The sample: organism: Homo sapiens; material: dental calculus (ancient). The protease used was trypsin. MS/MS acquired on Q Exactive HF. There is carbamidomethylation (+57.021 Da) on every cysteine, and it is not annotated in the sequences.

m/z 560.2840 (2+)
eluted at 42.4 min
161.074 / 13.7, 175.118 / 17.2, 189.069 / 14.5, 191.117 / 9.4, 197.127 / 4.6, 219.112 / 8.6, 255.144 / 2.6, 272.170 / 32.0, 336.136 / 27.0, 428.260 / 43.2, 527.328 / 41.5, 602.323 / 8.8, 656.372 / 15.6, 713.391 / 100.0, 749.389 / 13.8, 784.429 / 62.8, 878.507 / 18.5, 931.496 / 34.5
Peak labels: 175.118 (y1 +R) | 272.170 (y2 +P) | 428.260 (y4 +GV) | 527.328 (y5 +V) | 656.372 (y6 +E) | 713.391 (y7 +G) | 784.429 (y8 +A) | 931.496 (y9 +F) | 189.069 (b2 +GM) | 336.136 (b3 +F) | 255.144 (y2-NH3) | 161.074 (a2) | 191.117 (int(FA-CO)) | 197.127 (int(VP)) | 219.112 (int(FA))
ID: GMFAGEVGVPR (0.99)
Modifications: none | Theoretical neutral mass: 1118.5543 Da | Mass error: -0.7 ppm | Share of listed intensity explained: 91% | Observed mass: 1118.553 Da | Residues whose order the peaks leave open: G1-M2, G8-V9